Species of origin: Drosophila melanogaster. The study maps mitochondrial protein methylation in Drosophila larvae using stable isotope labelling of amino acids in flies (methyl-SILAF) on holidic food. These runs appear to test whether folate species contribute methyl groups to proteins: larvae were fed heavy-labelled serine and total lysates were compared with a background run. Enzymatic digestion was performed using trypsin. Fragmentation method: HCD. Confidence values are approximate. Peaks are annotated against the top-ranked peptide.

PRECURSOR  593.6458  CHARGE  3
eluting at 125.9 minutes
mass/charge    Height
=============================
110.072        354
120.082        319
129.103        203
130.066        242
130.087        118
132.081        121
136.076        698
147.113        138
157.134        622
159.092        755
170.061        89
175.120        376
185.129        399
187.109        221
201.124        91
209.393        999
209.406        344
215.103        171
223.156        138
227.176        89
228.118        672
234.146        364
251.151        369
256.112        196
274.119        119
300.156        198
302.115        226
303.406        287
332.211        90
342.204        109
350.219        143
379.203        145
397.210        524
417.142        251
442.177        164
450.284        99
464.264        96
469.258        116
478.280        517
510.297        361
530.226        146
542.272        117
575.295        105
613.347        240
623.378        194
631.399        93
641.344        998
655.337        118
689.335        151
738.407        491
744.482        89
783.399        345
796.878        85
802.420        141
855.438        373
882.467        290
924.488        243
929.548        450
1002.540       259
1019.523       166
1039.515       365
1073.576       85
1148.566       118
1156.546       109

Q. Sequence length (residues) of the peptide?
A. 15 residues in total.

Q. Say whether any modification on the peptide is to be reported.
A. No, none to report.

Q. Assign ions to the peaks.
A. y1 147.113, y2 234.146, y3 397.210, y4 510.297, y5 623.378, y6 738.407, y7 924.488, y8 1039.515, b2 251.151, b3 350.219, b5 478.280, b6 641.344, b8 855.438, b10 1156.546, y1-H2O 129.103, y1-NH3 130.087, y3-H2O 379.203, b3-H2O 332.211, a2 223.156, a5 450.284, a6 613.347, int. VD-CO 187.109, int. VD 215.103, int. II 227.176, int. DW-CO 274.119, int. DW 302.115, int. DII 342.204, int. DWD 417.142, int. DWDI 530.226, imm H 110.072, imm Y 136.076, imm W 159.092

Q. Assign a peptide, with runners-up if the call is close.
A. HLVGAYVDWDIIYSK
Confidence in the match: high, 99%
Likely also present: LADVTEEHVQWFFR/3 at m/z 592.96, with y1 175.120, b2 185.129, b3 300.156, y3 469.258, y4 655.337, y5 783.399, y6 882.467, y7 1019.523, y8 1148.566